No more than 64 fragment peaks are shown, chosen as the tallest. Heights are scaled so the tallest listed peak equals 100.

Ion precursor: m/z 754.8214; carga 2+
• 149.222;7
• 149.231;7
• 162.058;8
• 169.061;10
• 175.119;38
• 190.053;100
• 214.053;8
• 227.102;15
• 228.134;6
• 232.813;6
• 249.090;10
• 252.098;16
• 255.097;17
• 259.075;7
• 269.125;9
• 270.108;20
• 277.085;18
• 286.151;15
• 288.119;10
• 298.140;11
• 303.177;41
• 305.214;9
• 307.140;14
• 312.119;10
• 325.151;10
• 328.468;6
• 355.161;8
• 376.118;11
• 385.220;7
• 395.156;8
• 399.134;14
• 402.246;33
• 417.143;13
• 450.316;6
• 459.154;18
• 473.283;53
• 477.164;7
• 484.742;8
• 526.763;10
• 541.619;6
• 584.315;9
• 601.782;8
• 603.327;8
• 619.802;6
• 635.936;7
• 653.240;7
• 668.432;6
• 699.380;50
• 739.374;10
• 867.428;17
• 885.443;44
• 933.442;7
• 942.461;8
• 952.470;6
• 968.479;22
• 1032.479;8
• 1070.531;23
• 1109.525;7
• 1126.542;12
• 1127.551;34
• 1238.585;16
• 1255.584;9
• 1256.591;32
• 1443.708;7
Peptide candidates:
1. (+42.01)-M(+15.99)EGTM(+15.99)EGPEAVQR [almost certain, 99%]
Modifications: acetylation on the N-terminus, oxidation on M1 and oxidation on M5 | Calculated mass: 1507.6283 Da | Mass error: -0.0 ppm | Explained intensity: 65% | Bond coverage: 9 of 12 | Source protein: Ankyrin repeat domain-containing protein 2 (Ankrd2, A0A494B9J0) | Location: 1-13 | Measured neutral mass: 1507.628 Da | Order not shown by the fragments: E2-G3, E6-G7, P8-E9
Peaks accounted for: 175.119: y1, 303.177: y2, 402.246: y3, 473.283: y4, 699.380: y6, 885.443: y8, 1032.479: y9, 190.053: b1, 376.118: b3, 477.164: b4, 286.151: y2-NH3, 385.220: y3-NH3, 584.315: y5-H2O, 739.374: y7-NH3, 867.428: y8-H2O, 968.479: y9-CH4SO, 1126.542: y11-CH4SO, 1255.584: y12-CH4SO, 255.097: b2-CH4SO, 312.119: b3-CH4SO, 459.154: b4-H2O, 162.058: a1, 227.102: int(PE), 228.134: int(VQ), 249.090: int(TM(+15.99)), 259.075: int(M(+15.99)E-H2O), 270.108: int(EGT-H2O), 277.085: int(M(+15.99)E), 288.119: int(EGT), 298.140: int(PEA), 355.161: int(GPEA)

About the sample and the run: The material is from Mus musculus. Recorded for this sample: strain: C57BL/6J; genotype: wild type; mixed in run: ages 6, 15, 24 and 30 months. The protease used was trypsin. Instrument = Orbitrap Fusion Lumos.